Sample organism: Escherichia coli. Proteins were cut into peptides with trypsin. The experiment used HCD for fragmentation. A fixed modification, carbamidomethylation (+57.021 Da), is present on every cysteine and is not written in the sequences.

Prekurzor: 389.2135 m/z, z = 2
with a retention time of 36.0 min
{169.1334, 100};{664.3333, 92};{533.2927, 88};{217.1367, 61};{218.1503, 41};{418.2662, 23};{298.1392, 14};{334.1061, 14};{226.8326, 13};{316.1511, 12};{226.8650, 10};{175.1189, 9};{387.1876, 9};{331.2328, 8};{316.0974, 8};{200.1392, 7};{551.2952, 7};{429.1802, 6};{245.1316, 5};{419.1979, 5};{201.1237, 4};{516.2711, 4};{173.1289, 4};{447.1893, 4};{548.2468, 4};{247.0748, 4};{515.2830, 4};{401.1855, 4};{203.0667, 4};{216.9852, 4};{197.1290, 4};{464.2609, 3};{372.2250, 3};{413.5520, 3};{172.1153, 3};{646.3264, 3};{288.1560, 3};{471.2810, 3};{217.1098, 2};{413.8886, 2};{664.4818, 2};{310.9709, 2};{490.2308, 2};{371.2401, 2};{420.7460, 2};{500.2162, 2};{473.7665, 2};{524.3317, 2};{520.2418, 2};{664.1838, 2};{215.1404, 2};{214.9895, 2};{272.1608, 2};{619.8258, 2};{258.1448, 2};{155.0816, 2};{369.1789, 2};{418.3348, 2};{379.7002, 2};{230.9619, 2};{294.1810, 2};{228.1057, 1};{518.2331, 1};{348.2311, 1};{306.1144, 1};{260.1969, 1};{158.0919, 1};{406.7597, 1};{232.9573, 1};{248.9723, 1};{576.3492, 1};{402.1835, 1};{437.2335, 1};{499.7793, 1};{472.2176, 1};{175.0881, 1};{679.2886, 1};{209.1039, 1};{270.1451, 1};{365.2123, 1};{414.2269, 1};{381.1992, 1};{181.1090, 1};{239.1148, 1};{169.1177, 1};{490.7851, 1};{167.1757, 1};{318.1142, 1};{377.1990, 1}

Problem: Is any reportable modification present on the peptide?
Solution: No, nothing to report.

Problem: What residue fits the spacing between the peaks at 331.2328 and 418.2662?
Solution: The spacing comes out at 87.0334. That corresponds to serine (S), residue mass 87.0320.

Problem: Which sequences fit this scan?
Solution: {"LMDSIAK": "confident, 99%"}

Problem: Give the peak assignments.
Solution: {"y2-H2O": 200.14, "y2-NH3": 201.12, "internal-DS": 203.07, "a2": 217.14, "y2": 218.15, "b2": 245.13, "internal-MD": 247.07, "y5-H2O^2+": 258.14, "internal-SIA": 272.16, "internal-DSI-H2O": 298.14, "internal-MDS-H2O": 316.10, "internal-DSI": 316.15, "y3": 331.23, "internal-MDS": 334.11, "internal-DSIA": 387.19, "y4": 418.27, "a4": 419.20, "b4-H2O": 429.18, "b4": 447.19, "y5-H2O": 515.28, "y5-NH3": 516.27, "y5": 533.29, "y6-H2O": 646.33, "y6": 664.33}

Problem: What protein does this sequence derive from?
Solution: Sec translocon accessory complex subunit YajC (yajC, P0ADZ9), residues 52 to 58.

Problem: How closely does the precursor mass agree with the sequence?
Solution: The computed m/z is 389.2124; the error is therefore +2.9 ppm.

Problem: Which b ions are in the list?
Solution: b2 and b4.